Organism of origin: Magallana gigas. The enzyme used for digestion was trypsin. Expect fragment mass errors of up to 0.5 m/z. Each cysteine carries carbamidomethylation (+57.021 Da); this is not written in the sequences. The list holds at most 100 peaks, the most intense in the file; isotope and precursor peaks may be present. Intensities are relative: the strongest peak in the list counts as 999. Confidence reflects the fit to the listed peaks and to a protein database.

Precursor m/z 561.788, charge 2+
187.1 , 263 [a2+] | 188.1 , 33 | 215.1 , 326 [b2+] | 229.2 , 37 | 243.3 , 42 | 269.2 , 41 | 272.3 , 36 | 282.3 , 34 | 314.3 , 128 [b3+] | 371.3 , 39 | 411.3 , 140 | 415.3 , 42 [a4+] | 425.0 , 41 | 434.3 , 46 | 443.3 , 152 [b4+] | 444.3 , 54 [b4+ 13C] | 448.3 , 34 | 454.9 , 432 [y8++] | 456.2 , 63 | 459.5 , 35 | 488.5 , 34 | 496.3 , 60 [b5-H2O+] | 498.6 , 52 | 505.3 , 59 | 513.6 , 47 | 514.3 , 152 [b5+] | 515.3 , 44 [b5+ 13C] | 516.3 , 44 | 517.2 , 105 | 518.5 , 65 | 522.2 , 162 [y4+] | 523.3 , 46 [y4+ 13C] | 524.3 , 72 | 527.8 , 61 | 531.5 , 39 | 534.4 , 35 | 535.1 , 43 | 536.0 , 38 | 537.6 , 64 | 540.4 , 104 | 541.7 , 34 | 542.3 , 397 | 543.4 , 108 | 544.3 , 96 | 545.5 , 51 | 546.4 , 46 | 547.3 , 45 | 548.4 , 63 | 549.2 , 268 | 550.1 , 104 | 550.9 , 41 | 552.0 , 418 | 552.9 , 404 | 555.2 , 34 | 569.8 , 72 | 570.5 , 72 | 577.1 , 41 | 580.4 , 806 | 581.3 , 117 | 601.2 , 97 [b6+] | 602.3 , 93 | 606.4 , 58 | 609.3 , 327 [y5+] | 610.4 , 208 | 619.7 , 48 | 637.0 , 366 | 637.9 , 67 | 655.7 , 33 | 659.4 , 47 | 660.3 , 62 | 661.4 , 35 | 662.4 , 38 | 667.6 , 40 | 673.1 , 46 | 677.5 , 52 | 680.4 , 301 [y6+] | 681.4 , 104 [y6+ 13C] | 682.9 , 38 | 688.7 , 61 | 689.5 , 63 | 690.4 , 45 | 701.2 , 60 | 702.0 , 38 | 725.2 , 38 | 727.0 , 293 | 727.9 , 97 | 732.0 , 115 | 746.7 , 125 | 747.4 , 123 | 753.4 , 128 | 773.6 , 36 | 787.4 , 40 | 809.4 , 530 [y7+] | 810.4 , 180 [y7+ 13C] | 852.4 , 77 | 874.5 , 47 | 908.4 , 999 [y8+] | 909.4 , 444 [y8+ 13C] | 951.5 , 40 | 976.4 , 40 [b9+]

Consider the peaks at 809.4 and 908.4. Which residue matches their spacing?
The match is valine (V): gap 99.0, residue mass 99.1.

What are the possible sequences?
TLVEASPYDK
Confidence: 99%

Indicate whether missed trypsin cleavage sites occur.
None were missed.

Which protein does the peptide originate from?
NADAR domain-containing protein (A0A8W8JEP3), residues 449 to 458 (other genes whose proteins hold it: 3).

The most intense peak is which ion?
The identity of the m/z 908.4 peak is y8+: the last 8 residues (VEASPYDK), charge 1+.

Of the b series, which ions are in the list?
b2, b3, b4, b5, b6 and b9.